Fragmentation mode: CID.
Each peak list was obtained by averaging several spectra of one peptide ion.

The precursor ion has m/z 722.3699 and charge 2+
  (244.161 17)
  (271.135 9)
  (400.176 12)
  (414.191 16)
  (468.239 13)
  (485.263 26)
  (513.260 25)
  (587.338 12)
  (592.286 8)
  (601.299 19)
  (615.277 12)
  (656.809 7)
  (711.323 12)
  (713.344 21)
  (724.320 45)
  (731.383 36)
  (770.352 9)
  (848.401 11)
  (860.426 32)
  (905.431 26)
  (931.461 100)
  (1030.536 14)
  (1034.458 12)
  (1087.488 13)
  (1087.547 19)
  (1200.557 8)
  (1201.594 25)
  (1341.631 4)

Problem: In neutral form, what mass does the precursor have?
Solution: Computed: 1442.725 Da. Method: (m/z − 1.00728) × 2.

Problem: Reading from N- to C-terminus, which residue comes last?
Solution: K = lysine.

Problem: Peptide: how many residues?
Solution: The peptide has 14 residues.

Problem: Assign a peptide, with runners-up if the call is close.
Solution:
1. IENGVAEGSTEIPK (confident)

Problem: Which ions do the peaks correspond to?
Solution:
931.461: y9
731.383: y7
860.426: y8
485.263: a5
1201.594: y12
513.260: b5
713.344: b7
1087.547: y11
601.299: y12++
244.161: y2
414.191: b4
1030.536: y10
1087.488: b11
400.176: int. ENGV
587.338: y5
271.135: int. NGV
770.352: b8
1200.557: b12
592.286: y12-H2O++
656.809: y13-H2O++

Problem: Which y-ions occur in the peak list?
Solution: y2, y5, y7, y8, y9, y10, y11 and y12.